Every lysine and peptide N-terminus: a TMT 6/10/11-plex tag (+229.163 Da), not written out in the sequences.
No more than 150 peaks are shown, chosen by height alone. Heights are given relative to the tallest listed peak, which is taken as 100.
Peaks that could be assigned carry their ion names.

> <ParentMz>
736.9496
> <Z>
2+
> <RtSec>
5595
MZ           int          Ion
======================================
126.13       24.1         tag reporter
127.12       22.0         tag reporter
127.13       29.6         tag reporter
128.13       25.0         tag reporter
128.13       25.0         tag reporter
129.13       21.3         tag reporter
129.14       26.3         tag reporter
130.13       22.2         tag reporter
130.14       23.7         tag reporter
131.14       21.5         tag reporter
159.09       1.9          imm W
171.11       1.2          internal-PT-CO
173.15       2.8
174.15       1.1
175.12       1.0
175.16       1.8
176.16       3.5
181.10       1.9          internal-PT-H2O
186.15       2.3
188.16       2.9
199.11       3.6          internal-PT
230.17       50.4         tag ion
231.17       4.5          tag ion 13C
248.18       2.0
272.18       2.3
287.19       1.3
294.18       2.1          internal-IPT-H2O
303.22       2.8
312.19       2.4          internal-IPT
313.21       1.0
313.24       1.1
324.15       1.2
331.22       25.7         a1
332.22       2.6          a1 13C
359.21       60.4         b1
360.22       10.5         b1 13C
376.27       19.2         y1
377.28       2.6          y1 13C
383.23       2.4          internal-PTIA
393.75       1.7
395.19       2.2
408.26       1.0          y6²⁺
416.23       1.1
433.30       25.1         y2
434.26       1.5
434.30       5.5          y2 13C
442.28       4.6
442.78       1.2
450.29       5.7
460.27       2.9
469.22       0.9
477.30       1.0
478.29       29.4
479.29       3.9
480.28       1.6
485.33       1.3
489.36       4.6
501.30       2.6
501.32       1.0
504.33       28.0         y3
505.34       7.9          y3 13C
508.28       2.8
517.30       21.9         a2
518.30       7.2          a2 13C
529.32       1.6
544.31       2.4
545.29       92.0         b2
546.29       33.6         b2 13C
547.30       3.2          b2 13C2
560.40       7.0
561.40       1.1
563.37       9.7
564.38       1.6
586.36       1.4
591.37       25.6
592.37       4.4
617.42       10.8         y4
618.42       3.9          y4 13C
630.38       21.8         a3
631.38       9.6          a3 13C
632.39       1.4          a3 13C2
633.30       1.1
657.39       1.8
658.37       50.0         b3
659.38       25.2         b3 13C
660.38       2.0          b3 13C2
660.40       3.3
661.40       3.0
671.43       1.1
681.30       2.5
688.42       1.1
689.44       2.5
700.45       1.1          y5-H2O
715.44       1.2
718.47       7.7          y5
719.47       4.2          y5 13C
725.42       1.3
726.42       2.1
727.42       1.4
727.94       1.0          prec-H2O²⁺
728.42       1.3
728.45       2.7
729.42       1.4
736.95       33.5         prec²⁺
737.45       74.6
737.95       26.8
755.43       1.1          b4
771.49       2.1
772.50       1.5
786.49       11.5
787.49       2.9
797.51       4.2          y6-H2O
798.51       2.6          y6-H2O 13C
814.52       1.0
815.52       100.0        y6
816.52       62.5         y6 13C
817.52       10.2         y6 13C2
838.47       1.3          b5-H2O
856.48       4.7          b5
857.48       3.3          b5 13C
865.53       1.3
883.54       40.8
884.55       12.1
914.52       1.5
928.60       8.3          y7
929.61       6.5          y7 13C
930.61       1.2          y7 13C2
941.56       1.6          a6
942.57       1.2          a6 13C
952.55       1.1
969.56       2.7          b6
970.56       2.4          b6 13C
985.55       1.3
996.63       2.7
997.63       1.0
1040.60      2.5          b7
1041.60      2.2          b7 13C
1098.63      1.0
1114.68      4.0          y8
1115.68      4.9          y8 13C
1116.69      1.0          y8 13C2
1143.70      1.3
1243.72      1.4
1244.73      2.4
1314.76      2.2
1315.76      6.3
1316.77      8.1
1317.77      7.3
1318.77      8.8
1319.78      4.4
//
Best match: EWIPTIAGK (prob. 99%)
Modifications: only the fixed ones
Precursor error: +2.9 ppm
Backbone bonds with an ion: 8 of 8
Protein: ALG-2 interacting protein X (ALiX, Q9VB05)
Organism: Drosophila melanogaster
Measured neutral mass: 1471.885 Da
Order not fixed by the main ion series: none
Likely also present: TFLPPEALK, charge 2, m/z 737.45; its peaks: b2 = 478.29, y2 = 489.36, y3 = 560.40, b3 = 591.37, b4 = 688.42, y4 = 689.44, y5 = 786.49, y6 = 883.54, b6 = 914.52, b7 = 985.55, y7 = 996.63, y8 = 1143.70

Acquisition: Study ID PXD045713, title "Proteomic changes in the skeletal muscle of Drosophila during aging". The sample derives from Drosophila melanogaster. Experimental condition: run type: fraction series; strain: w1118; material: thorax (skeletal muscle), male; mixed conditions: age 1 week and 8 weeks; fraction: 4. Protease for the digest: trypsin. Acquisition details: instrument Orbitrap Fusion, fragmentation HCD.